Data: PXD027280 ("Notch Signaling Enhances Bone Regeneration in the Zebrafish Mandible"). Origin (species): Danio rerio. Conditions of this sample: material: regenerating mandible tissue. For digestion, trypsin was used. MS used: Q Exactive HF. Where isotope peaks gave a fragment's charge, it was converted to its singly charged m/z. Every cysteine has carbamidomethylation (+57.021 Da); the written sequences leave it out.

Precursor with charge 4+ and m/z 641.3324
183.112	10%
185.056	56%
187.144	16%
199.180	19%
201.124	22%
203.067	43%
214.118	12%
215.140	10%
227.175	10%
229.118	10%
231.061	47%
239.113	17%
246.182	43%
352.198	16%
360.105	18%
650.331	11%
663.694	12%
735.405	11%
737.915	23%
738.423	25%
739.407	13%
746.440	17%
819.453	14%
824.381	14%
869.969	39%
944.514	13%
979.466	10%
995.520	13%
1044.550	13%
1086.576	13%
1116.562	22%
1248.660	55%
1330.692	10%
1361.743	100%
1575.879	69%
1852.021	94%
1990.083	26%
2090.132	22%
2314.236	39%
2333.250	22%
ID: DDELTHLYTLILRPDQTYEVK, 0.99
Molecular formula: C115H180N28O38; Error: -0.3 ppm; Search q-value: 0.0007; Source protein: Calreticulin (calr3a, Q6PE26); Protein positions: 165-185; Precursor neutral mass: 2561.300 Da; Order not shown by the fragments: L12-R13, P14-E19, V20-K21
Peak labels:
int LT-CO	187.14
int LI-CO	199.18
int EV-CO	201.12
a2	203.07
int LT	215.14
int LI	227.18
int EV	229.12
b2	231.06
int TH	239.11
y2	246.18
int LTH	352.20
b3	360.11
y16+++	663.69
y12++	737.92
y12++ M+1	738.42
b7	824.38
y14++	869.97
y8	979.47
y10	1248.66
y11	1361.74
y13	1575.88
y15	1852.02
y17	2090.13
y19-H2O	2314.24